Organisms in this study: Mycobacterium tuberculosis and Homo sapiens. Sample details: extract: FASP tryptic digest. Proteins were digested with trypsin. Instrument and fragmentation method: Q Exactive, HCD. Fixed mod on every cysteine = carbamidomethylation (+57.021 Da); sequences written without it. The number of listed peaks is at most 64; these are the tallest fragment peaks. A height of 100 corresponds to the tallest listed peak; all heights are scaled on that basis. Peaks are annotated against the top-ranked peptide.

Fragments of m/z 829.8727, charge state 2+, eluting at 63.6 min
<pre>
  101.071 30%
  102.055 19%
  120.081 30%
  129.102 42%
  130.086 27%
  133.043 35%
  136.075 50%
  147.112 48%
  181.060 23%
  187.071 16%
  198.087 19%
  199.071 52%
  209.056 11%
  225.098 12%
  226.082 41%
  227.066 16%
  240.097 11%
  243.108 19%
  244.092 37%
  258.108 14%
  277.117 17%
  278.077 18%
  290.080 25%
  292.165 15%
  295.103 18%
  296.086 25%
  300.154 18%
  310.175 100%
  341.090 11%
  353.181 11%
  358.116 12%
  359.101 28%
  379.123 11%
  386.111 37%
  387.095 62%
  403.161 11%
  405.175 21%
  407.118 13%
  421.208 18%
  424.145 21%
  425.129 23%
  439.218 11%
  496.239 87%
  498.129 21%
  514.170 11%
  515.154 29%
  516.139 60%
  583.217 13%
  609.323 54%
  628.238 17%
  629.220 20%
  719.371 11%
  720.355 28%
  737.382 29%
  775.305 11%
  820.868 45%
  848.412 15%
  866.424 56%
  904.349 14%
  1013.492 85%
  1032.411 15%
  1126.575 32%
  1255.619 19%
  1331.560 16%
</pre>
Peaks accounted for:
101.071 → a1
102.055 → immonium E
120.081 → immonium F
129.102 → y1-H2O
130.086 → y1-NH3
133.043 → immonium C(cam)
136.075 → immonium Y
147.112 → y1
187.071 → int(GE)
226.082 → b2-H2O
227.066 → b2-NH3
240.097 → int(EQ-H2O)
244.092 → b2
258.108 → int(EQ)
277.117 → int(FE)
290.080 → int(CE)
292.165 → y2-H2O
300.154 → int(LGE)
310.175 → y2
386.111 → b3-H2O
387.095 → b3-NH3
403.161 → int(CEL)
405.175 → int(FEQ)
421.208 → y3-H2O
439.218 → y3
496.239 → y4
515.154 → b4-H2O
516.139 → b4-NH3
609.323 → y5
628.238 → b5-H2O
629.220 → b5-NH3
719.371 → y6-H2O
720.355 → y6-NH3
737.382 → y6
775.305 → b6-H2O
820.868 → p-H2O 2+
848.412 → y7-H2O
866.424 → y7
904.349 → b7-H2O
1013.492 → y8
1032.411 → b8-H2O
1126.575 → y9
1255.619 → y10
1331.560 → b11-H2O
Candidates, best first:
* QN[+0.9840]CELFEQLGEYK | 99%
Modified residues: deamidation on N2; Elemental formula: C72H107N17O26S; Backbone bonds with an ion: 11 of 12; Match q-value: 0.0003; From protein: Albumin (ALB, P02768); Location: 414-426; Measured neutral mass: 1657.731 Da; Residues the ladder does not order: Q1-N2